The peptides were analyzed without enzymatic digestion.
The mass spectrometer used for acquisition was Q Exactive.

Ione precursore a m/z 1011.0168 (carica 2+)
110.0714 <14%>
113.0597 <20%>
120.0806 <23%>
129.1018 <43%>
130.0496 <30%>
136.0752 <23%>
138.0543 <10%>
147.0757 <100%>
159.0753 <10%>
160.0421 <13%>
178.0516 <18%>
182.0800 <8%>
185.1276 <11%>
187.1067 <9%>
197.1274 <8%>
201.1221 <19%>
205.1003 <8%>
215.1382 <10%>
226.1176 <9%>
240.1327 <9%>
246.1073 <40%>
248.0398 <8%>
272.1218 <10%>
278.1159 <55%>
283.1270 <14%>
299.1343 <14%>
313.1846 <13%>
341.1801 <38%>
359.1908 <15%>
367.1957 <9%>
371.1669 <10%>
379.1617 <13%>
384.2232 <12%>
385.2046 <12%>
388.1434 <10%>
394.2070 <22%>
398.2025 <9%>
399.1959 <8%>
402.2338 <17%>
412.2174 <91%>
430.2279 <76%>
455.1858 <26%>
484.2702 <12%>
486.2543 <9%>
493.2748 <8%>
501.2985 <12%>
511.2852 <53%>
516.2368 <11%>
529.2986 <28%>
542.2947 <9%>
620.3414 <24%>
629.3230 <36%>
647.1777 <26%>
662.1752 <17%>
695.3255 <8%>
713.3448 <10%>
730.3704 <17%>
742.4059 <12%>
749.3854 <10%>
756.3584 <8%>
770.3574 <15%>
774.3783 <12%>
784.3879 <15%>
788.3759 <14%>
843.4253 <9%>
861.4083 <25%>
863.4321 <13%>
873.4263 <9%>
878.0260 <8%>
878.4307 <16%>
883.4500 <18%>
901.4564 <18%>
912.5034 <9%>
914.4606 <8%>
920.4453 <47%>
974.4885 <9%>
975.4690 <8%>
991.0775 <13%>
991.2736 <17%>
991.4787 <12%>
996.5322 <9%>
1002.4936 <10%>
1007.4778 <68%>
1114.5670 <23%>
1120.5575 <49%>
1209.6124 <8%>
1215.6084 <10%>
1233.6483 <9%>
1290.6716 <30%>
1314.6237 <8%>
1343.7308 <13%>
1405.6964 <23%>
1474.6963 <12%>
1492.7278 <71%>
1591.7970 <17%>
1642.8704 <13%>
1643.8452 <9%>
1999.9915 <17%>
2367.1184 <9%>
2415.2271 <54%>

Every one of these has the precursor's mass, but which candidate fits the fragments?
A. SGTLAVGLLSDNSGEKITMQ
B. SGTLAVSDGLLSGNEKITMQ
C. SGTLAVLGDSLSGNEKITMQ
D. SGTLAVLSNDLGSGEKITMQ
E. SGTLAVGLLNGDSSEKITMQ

B; SGTLAVSDGLLSGNEKITMQ.

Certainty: 99%
Marked peaks:
130.0496	y1-NH3
147.0757	y1
159.0753	internal GT
185.1276	internal LA
187.1067	internal VS
197.1274	internal TL-H2O
201.1221	internal LS
215.1382	internal TL
246.1073	b3
278.1159	y2
341.1801	b4-H2O
359.1908	b4
379.1617	y3
388.1434	internal SGNE
402.2338	a5
412.2174	b5-H2O
430.2279	b5
501.2985	a6
511.2852	b6-H2O
529.2986	b6
620.3414	y5
713.3448	b8-H2O
749.3854	y6
770.3574	b9-H2O
788.3759	b9
863.4321	y7
883.4500	b10-H2O
901.4564	b10
920.4453	y8
996.5322	b11-H2O
1002.4936	precursor-NH3^2
1007.4778	y9
1120.5575	y10
1233.6483	y11
1290.6716	y12
1405.6964	y13
1492.7278	y14
1591.7970	y15
1642.8704	b17